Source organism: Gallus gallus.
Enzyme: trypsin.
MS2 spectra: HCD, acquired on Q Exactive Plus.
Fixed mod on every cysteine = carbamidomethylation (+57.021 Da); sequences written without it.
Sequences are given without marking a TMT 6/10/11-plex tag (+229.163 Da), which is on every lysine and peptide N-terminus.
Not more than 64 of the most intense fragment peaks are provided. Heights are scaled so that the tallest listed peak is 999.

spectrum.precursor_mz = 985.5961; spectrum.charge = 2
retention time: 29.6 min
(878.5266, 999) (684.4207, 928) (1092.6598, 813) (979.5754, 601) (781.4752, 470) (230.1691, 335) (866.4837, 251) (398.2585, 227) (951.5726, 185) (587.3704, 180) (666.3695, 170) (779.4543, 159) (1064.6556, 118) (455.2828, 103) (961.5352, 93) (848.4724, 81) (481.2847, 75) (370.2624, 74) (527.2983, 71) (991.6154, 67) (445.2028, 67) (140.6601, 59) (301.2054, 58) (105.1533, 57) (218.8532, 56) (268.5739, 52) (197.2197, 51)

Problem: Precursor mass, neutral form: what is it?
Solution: 1969.178 Da, found by subtracting 1.00728 from the m/z and multiplying the difference by 2.

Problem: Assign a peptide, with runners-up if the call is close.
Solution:
* PAGPGGLSLLPPPPGGK (99%)

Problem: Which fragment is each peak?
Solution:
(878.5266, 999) [y7] (684.4207, 928) [y5] (1092.6598, 813) [b10] (979.5754, 601) [b9] (781.4752, 470) [y6] (230.1691, 335) [intact tag] (866.4837, 251) [b8] (398.2585, 227) [b2] (951.5726, 185) [unknown] (587.3704, 180) [y4] (666.3695, 170) [b6] (779.4543, 159) [b7] (1064.6556, 118) [unknown] (455.2828, 103) [b3] (961.5352, 93) [unknown] (848.4724, 81) [b8-H2O] (481.2847, 75) [unknown] (370.2624, 74) [a2] (527.2983, 71) [unknown] (991.6154, 67) [y8] (445.2028, 67) [unknown] (140.6601, 59) [unknown] (301.2054, 58) [unknown] (105.1533, 57) [unknown] (218.8532, 56) [unknown] (268.5739, 52) [unknown] (197.2197, 51) [unknown]

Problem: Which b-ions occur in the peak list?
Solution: b2, b3, b6, b7, b8, b9 and b10.

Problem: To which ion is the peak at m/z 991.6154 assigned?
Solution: m/z 991.6154, ion y8, the last 8 residues (LPPPPGGK), charge 1+.